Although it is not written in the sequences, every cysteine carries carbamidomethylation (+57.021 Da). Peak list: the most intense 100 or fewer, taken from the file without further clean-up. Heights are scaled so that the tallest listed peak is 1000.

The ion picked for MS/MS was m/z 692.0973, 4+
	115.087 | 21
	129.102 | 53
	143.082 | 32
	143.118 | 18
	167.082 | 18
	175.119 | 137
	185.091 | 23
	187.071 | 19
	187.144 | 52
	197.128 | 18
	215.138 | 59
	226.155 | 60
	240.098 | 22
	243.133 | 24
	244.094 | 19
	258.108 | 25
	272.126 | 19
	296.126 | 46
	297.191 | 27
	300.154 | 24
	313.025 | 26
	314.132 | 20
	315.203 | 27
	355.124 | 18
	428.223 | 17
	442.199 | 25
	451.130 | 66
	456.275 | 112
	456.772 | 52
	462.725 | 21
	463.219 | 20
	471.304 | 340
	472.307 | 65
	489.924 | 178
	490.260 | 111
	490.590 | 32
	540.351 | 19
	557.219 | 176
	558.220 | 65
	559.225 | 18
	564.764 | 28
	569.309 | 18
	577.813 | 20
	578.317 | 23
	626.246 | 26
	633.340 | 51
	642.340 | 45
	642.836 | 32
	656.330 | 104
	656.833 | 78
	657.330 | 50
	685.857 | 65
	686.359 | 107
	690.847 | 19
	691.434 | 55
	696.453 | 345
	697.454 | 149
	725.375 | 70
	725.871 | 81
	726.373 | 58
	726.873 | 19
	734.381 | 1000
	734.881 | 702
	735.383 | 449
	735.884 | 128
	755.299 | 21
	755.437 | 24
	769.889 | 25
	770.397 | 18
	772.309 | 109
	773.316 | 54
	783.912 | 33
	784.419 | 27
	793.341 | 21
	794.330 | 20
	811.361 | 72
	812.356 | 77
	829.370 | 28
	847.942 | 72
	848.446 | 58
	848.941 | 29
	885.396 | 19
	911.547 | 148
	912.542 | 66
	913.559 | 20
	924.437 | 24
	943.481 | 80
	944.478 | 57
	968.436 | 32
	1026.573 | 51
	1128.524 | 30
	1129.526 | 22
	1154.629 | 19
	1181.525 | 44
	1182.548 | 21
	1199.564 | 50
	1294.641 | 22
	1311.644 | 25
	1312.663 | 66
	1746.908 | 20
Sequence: AAENGN[Deamidated]GLTLEGAVPSEQDSQPKPAKR
Estimated probability: 50%
Lower-ranked matches: AAEN[Deamidated]GNGLTLEGAVPSEQDSQPKPAKR (45%)
Source protein: LIM/homeobox protein Lhx6 (LHX6, Q9UPM6)
Annotation (top candidate):
y1 175.12
y4 471.30
y6 696.45
y8 911.55
y8²⁺ 456.28
y9 1026.57
y10 1154.63
y10²⁺ 577.81
y11²⁺ 642.34
y12²⁺ 685.86
y13²⁺ 734.38
y13³⁺ 489.92
y14²⁺ 783.91
y16²⁺ 847.94
b2 143.08
b3 272.13
b9 829.37
b12 1128.52
b13 1199.56
y10-NH3²⁺ 569.31
y11-H2O²⁺ 633.34
y13-H2O²⁺ 725.38
y13-NH3²⁺ 725.87
b9-H2O 811.36
b10-H2O 924.44
a2 115.09
internal PS-H2O 167.08
internal PS 185.09
internal EG 187.07
internal LT-CO 187.14
internal VP 197.13
internal LT 215.14
internal PK 226.16
internal EQ-H2O 240.10
internal LE 243.13
internal EN 244.09
internal EQ 258.11
internal KPA 297.19
internal LEG 300.15
internal PSEQD 557.22
y4+i 472.31
y13³⁺+i 490.26
y13³⁺+2i 490.59
internal PSEQD+i 558.22
internal PSEQD+2i 559.23
y10²⁺+i 578.32
y12²⁺+i 686.36
y6+i 697.45
y13-NH3²⁺+i 726.37
y13-NH3²⁺+2i 726.87
y13²⁺+i 734.88
y13²⁺+2i 735.38
y13²⁺+3i 735.88
y14²⁺+i 784.42
y16²⁺+i 848.45
y16²⁺+2i 848.94
y8+i 912.54
b12+i 1129.53

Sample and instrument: The sample was obtained from Homo sapiens. Proteolysis: trypsin. Fragmentation was done with HCD.